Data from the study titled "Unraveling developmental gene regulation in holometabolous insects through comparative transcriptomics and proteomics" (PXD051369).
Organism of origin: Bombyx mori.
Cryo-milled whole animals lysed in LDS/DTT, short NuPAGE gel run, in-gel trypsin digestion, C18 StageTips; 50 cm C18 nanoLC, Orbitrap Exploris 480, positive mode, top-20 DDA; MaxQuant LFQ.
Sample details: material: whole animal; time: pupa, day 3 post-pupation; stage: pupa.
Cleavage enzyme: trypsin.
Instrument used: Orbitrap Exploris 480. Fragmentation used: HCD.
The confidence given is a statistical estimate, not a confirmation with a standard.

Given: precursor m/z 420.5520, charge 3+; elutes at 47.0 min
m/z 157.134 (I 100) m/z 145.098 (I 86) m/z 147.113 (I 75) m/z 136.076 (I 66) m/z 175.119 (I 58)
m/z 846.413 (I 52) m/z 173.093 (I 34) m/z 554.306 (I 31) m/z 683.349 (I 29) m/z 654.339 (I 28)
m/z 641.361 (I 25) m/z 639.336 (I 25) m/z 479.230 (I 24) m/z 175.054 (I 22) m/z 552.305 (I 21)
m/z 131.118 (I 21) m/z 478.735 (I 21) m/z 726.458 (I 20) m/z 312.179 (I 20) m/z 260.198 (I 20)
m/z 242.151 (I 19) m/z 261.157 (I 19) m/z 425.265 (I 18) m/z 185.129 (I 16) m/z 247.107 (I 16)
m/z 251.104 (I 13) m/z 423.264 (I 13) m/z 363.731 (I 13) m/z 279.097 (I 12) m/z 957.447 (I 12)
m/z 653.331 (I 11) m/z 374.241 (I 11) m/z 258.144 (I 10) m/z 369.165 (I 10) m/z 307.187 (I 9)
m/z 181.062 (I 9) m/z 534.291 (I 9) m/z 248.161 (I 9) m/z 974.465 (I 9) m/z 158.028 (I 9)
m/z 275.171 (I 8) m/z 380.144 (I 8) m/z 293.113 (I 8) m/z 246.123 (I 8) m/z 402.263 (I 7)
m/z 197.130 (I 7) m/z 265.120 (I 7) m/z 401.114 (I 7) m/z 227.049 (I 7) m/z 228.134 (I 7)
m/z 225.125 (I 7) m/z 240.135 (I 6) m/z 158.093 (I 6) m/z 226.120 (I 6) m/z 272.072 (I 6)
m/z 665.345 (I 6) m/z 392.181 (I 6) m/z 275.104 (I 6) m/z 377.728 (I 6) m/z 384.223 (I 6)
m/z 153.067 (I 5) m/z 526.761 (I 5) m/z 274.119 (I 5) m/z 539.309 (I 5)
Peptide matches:
1) TALQYEELHR | secure, 99%
Formula: C55H86N16O18; Calculated monoisotopic mass: 1258.6306 Da; Precursor error: +2.8 ppm; Matched intensity: 53%; Backbone bonds with an ion: 8 of 9; Protein: Vitellogenin domain-containing protein (101743290, A0A8R2M810); Protein positions: 3519-3528; Precursor neutral mass: 1258.634 Da; Order taken from the database: T1-A2
Fragment matches: 157.134 AL-28 internal, 145.098 a2, 136.076 imm Y, 175.119 y1, 846.413 y6, 173.093 b2, 554.306 y4, 683.349 y5, 479.230 y7-17^2, 478.735 y7-18^2, 312.179 y2, 242.151 LQ internal, 425.265 y3, 185.129 AL internal, 957.447 y7-17, 974.465 y7, 293.113 YE internal, 265.120 YE-28 internal, 158.093 y1-17, 665.345 y5-18, 275.104 YE-18 internal